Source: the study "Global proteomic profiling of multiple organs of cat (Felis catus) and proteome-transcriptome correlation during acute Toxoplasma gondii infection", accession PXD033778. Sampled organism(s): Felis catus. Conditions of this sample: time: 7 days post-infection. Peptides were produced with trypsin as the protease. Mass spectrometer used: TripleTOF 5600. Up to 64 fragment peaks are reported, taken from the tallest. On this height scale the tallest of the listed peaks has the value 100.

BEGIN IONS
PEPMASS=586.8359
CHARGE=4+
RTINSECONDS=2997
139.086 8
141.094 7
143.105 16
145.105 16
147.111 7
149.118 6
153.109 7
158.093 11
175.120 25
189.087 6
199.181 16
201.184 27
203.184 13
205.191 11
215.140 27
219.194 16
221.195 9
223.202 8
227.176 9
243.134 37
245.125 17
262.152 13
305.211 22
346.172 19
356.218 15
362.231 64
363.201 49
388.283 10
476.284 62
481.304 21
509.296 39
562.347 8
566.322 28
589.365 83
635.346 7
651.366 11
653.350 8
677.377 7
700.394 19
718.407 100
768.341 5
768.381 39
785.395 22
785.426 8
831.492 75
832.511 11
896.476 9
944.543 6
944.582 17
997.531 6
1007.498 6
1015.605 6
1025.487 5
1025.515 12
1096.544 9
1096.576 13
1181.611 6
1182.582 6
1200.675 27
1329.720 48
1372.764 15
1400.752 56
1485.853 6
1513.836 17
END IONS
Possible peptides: {"[+304.2054]-GFGSDK[+304.2054]EAILELITSR": "near certain, 99%"}
PTMs: an iTRAQ 8-plex tag on the N-terminus and an iTRAQ 8-plex tag on K6
Chemical formula: C90[13C]14H174N26[15N]2O32
Calculated monoisotopic mass: 2343.3259 Da
Matched intensity: 78%
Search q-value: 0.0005
Protein's organism: Felis catus
Precursor neutral mass: 2343.314 Da
Order not shown by the fragments: none
Peak annotations: 175.120 (y1); 262.152 (y2); 363.201 (y3); 476.284 (y4); 589.365 (y5); 718.407 (y6); 831.492 (y7); 944.582 (y8); 1015.605 (y9); 362.231 (b1); 509.296 (b2); 566.322 (b3); 653.350 (b4); 768.381 (b5); 1200.675 (b6); 1329.720 (b7); 1400.752 (b8); 1513.836 (b9); 158.093 (y1-NH3); 245.125 (y2-NH3); 346.172 (y3-NH3); 700.394 (y6-H2O); 635.346 (b4-H2O); 481.304 (a2); 1372.764 (a8); 1485.853 (a9); 189.087 (internal TS); 199.181 (internal IL-CO); 215.140 (internal IT); 227.176 (internal IL); 243.134 (internal LE); 356.218 (internal ILE); 562.347 (internal K[+304.2054]E); 677.377 (internal DK[+304.2054]E); 305.211 (tag ion)